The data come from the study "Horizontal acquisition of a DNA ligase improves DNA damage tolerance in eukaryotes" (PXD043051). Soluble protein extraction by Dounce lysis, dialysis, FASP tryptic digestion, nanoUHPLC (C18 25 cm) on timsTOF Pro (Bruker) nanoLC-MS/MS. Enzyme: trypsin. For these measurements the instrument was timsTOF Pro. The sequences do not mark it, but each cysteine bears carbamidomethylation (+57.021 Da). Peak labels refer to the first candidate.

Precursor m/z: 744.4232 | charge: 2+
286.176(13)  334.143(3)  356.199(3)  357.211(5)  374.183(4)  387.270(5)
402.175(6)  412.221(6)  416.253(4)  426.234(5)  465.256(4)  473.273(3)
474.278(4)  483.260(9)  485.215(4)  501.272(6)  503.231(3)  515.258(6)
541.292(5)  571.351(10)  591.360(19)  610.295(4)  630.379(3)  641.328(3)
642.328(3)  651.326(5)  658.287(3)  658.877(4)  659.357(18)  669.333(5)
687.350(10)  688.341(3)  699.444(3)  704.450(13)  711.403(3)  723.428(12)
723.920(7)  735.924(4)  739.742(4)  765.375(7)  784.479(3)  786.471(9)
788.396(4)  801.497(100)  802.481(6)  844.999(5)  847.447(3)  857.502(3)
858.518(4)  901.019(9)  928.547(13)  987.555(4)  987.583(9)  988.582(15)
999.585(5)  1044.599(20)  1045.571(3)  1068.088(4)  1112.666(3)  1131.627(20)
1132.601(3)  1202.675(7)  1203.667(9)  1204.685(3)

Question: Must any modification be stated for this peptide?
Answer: Modifications to report: none.

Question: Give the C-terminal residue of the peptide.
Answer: That is arginine (R).

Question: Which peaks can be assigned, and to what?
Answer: 387.27: y(3), 591.36: y(5), 704.45: y(6), 801.50: y(7), 987.58: y(8), 1044.60: y(9), 1131.63: y(10), 1202.68: y(11), 286.18: b(3), 357.21: b(4), 501.27: b(6), 687.35: b(7), 784.48: y(7)-NH3, 426.23: b(5)-H2O, 483.26: b(6)-H2O, 669.33: b(7)-H2O, 473.27: a(6), 402.18: int(ASGW)

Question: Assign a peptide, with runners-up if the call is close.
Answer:
#1 TALASGWPIGFLVR, probability 99%